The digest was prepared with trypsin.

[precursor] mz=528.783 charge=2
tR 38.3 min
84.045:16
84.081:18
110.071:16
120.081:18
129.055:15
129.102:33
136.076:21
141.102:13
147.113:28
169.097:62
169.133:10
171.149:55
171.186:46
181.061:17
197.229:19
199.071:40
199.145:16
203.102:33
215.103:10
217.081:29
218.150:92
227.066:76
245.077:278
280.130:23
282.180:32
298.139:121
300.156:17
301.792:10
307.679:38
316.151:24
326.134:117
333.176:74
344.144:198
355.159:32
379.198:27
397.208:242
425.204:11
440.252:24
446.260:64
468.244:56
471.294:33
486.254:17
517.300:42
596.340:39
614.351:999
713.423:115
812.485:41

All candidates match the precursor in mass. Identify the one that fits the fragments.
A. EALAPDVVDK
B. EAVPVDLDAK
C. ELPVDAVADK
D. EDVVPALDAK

The answer is D. b and y ions matched to peaks: 1 for A, 6 for B, 2 for C and 11 for D.

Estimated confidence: 99%
Assigned peaks: y6 (614.351) | b2 (245.077) | int PALD (397.208) | b3 (344.144) | b3-18 (326.134) | y7 (713.423) | y2 (218.150) | b2-18 (227.066) | y3 (333.176) | y4 (446.260) | int PA (169.097) | int PALDA (468.244) | int VV-28 (171.149) | y5 (517.300) | y8 (812.485) | y6-18 (596.340) | y6(2+) (307.679) | y1-18 (129.102) | int PAL (282.180) | a2 (217.081) | y1 (147.113) | a3 (316.151) | imm(K-17) (84.081) | int ALD (300.156) | int VV (199.145) | imm(E-18) (84.045) | int PA-28 (141.102) | b4-18 (425.204) | int DV (215.103)